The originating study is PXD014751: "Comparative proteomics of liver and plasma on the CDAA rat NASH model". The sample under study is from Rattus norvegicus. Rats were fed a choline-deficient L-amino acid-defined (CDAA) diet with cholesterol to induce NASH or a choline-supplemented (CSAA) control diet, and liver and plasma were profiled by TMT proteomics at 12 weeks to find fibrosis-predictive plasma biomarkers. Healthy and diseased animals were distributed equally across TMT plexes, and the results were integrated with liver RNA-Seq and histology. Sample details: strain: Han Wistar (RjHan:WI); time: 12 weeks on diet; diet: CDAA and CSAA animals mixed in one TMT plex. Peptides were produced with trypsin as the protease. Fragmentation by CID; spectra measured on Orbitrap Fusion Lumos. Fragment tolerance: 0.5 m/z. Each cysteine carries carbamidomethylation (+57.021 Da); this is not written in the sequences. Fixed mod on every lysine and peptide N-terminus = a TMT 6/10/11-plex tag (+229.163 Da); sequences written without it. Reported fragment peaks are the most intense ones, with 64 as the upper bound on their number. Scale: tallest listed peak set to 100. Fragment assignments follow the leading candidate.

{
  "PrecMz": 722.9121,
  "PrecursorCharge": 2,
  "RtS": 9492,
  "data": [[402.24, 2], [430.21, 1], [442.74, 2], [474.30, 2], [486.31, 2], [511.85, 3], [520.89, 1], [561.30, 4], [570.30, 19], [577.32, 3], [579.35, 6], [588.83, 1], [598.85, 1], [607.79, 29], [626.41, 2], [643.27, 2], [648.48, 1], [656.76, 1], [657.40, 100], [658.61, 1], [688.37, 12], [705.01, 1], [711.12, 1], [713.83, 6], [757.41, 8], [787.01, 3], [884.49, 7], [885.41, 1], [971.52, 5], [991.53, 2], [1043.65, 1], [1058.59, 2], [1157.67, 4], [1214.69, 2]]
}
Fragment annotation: 402.24 [b2]; 474.30 [y5]; 561.30 [y6]; 688.37 [b5]; 713.83 [precursor-H2O(2+)]; 884.49 [b7]; 971.52 [b8]; 1058.59 [b9]; 1157.67 [b10]; 1214.69 [b11]
Peptide call: TASAQPVSSVGVL
ID confidence: 99%
Close rivals: none
PTMs: only the fixed ones
Chemical formula: C60[13C]4H110N15[15N]O21
Calculated mass: 1443.8136 Da
Mass error: -2.7 ppm
Cleavages seen: 7 of 12
Protein: Peroxisomal bifunctional enzyme (Ehhadh, P07896)
Protein positions: 290-302
Measured neutral mass: 1443.810 Da
Order taken from the database: T1-A2, S3-Q5, P6-V7, V12-L13